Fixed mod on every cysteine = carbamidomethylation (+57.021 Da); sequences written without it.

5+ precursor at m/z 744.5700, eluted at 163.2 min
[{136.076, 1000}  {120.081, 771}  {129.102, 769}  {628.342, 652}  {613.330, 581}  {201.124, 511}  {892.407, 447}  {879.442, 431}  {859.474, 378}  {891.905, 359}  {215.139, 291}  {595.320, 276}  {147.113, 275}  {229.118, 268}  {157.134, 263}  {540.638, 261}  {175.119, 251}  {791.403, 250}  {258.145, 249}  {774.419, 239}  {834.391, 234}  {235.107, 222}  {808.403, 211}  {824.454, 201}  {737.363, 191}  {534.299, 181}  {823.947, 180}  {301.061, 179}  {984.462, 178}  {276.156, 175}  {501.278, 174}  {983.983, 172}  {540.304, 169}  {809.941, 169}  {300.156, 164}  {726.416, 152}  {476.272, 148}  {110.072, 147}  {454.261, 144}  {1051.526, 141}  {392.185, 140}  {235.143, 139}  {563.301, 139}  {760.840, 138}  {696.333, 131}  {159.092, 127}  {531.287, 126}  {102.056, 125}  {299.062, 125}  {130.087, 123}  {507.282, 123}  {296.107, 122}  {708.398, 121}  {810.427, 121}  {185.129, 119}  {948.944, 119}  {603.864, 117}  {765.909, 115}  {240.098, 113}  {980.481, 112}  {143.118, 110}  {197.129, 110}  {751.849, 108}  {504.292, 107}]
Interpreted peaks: 147.113 y1 +K, 276.156 y2 +E, 476.272 y4 +SL, 563.301 y5 +S, 737.363 y7 +SS, 808.403 y8 +A, 613.330 b5, 726.416 b6 +I, 774.419 b12(2+), 823.947 b13(2+) +V, 859.474 b14(2+) +A, 129.102 y1-H2O, 130.087 y1-NH3, 258.145 y2-H2O, 595.320 b5-H2O, 708.398 b6-H2O, 603.864 b10-H2O(2+), 765.909 b12-NH3(2+), 102.056 a1, 215.139 a2, 300.156 int(ALD), 120.081 F immonium, 136.076 Y immonium, 824.454 b13(2+) 13C
Call: EIVRDIKEKLCYVALDFEQEMAMVASSSSLEK
Match probability: 90%
Precursor mass error: -4.5 ppm; Intensity explained: 47%; Measured neutral mass: 3717.814 Da; Order taken from the database: E1-D5, K7-Y12, L15-V24, S29-L30

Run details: Taxon: Homo sapiens. Conditions of this sample: material: peripheral blood mononuclear cells; treatment: untreated control; extract: cytoplasmic proteins; method: LC-MS/MS, Q Exactive. The digest was prepared with trypsin. Fragmentation was carried out by HCD.